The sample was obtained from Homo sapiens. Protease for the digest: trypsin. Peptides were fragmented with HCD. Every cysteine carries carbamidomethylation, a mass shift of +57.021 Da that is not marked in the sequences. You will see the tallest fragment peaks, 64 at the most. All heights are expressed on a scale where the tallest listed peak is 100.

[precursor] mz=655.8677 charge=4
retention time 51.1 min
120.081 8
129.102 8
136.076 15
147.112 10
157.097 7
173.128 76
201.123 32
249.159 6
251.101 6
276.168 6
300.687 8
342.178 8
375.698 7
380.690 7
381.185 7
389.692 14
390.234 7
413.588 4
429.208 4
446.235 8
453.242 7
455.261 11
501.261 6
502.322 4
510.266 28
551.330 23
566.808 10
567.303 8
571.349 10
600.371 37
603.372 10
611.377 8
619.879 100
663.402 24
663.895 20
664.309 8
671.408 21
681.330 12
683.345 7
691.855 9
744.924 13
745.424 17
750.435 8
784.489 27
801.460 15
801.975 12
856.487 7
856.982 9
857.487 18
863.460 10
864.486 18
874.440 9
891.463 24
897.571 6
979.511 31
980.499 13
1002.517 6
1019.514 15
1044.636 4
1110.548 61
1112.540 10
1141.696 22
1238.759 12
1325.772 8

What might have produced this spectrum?
NPERPSPIQLYSPPFILAPIKDK - 0.99

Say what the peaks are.
120.081 imm(F)
129.102 y1-H2O
136.076 imm(Y)
147.112 y1
251.101 int(YS)
300.687 y5++
342.178 int(PPF)
380.690 b7-H2O++
381.185 b7-NH3++
389.692 b7++
390.234 y3
413.588 y11+++
446.235 b8++
455.261 int(PPFI)
501.261 b9-H2O++
510.266 b9++
566.808 b10++
571.349 y10++
600.371 y5
619.879 y11++
663.402 y12++
664.309 b6-NH3
671.408 y6
681.330 b6
683.345 b12-NH3++
691.855 b12++
744.924 y13++
745.424 y13++ M+1
784.489 y7
801.460 y14++
856.487 y15-H2O++
856.982 y15-NH3++
857.487 y15-NH3++ M+1
874.440 b8-NH3
891.463 b8
897.571 y8
1002.517 b9-NH3
1019.514 b9
1044.636 y9
1141.696 y10
1238.759 y11
1325.772 y12
Probable second peptide in the scan: SIMDNFTEIIK, 2+, precursor 655.84. Ions: b2 201.123, y4 502.322, y5 603.372, y6 750.435, y7 864.486, y8 979.511, y9 1110.548